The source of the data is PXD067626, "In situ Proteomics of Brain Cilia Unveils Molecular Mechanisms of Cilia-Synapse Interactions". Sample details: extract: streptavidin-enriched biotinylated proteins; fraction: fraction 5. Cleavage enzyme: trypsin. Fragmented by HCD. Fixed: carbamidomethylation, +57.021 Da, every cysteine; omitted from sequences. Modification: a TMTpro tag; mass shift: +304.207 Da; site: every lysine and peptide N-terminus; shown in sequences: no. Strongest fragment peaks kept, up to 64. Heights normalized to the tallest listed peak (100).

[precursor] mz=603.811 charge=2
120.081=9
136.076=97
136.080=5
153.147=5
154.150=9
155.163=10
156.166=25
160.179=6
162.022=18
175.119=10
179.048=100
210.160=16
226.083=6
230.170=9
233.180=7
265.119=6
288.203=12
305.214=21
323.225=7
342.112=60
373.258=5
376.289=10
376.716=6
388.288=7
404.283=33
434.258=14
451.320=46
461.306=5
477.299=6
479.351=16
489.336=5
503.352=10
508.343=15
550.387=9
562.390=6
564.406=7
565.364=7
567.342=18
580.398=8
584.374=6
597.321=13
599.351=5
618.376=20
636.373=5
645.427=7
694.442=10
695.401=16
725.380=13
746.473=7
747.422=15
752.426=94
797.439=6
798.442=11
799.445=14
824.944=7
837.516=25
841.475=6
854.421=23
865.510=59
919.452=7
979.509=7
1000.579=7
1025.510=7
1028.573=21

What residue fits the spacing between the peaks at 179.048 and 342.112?
The peaks are 163.064 apart, matching tyrosine (Y) with residue mass 163.063.

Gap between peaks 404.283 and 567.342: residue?
They sit 163.059 apart, and that matches tyrosine (Y) (residue mass 163.063).

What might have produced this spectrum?
VYQGLYC
Match probability: 0.99

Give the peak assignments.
{"y(1)": 179.05, "imm. Y": 136.08, "b(4)": 752.43, "y(2)": 342.11, "b(5)": 865.51, "b(1)": 404.28, "a(5)": 837.52, "tag ion": 305.21, "b(6)": 1028.57, "b(2)": 567.34, "b(3)": 695.40, "a(1)": 376.29, "a(6)": 1000.58}